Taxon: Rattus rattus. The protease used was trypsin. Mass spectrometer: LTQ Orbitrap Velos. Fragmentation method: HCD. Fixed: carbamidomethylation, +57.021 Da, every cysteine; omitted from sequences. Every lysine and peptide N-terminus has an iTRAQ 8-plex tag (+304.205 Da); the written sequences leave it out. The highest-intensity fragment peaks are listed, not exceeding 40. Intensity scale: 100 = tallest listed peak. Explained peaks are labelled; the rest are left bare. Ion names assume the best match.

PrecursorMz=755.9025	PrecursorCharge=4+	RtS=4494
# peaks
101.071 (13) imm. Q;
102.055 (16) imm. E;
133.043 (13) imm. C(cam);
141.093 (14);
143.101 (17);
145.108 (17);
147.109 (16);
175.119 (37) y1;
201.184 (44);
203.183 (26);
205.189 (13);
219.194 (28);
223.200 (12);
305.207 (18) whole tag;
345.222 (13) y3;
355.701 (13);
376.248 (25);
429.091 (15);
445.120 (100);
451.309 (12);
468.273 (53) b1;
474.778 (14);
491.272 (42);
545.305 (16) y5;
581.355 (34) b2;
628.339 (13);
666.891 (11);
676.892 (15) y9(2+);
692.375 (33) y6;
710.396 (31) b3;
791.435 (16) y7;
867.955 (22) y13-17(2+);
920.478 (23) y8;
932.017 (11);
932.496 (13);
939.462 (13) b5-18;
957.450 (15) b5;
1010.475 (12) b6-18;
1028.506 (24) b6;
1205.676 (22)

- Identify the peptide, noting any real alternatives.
  YLECSALQQDGVKEVFAEAVR
Conf.: 99%

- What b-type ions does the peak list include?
  b1, b2, b3, b5 and b6.

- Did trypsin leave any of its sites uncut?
  The count is 1, after K13.

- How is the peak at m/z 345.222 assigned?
  The peak at m/z 345.222 is y3: the last 3 residues (AVR), charge 1+.